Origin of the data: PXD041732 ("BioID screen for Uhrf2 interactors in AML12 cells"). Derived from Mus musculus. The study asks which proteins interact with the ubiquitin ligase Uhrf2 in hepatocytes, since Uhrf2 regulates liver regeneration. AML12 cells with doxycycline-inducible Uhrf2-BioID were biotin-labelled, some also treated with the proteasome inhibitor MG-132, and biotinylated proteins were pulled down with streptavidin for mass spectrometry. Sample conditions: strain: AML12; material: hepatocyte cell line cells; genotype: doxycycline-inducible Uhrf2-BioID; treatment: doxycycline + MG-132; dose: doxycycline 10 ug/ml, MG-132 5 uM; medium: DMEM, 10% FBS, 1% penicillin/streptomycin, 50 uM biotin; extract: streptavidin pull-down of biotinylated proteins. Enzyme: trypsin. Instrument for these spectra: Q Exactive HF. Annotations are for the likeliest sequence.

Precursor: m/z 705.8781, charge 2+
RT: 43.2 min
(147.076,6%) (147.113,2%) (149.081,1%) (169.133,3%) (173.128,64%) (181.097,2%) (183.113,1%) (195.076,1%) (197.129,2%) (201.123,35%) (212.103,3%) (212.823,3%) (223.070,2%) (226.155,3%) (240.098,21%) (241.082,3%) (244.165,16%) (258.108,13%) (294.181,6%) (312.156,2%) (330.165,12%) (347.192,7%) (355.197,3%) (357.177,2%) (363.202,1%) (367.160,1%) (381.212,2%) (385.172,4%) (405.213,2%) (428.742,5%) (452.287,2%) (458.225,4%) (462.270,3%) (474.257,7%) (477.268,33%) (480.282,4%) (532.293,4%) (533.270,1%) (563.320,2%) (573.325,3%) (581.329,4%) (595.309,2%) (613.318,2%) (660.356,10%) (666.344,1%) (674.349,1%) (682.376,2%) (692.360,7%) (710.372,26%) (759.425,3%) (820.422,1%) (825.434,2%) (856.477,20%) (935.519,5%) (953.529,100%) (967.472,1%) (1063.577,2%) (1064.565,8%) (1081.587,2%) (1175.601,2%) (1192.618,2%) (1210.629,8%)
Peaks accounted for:
ion	m/z
y1	147.113
y2	244.165
y4	474.257
y5	573.325
y6	660.356
y7	759.425
y8	856.477
y8++	428.742
y9	953.529
y9++	477.268
y10	1081.587
y11	1210.629
b2	201.123
b3	330.165
b4	458.225
y2-H2O	226.155
y3-H2O	355.197
y9-H2O	935.519
y10-H2O	1063.577
y10-NH3	1064.565
y10-H2O++	532.293
y11-H2O	1192.618
b2-H2O	183.113
b3-H2O	312.156
b8-H2O	820.422
a2	173.128
int. PV-CO	169.133
int. PV	197.129
int. EQ-H2O	240.098
int. EQ	258.108
int. PPV	294.181
int. VEQ	357.177
int. PPVS	381.212
int. PPVSV	480.282
int. PPVSVT	581.329
int. PVSVTE	613.318
Peptide: TVEQPPVSVTEPK (secure)
Modified residues: none; Chemical formula: C62H103N15O22; Monoisotopic mass: 1409.7402 Da; Error: +1.0 ppm; Cleavages seen: 10 of 12; Protein match: DNA polymerase delta subunit 3 (Pold3, Q9EQ28); Taxon: Mus musculus; Observed mass: 1409.742 Da; Residues the ladder does not order: T1-V2, T10-E11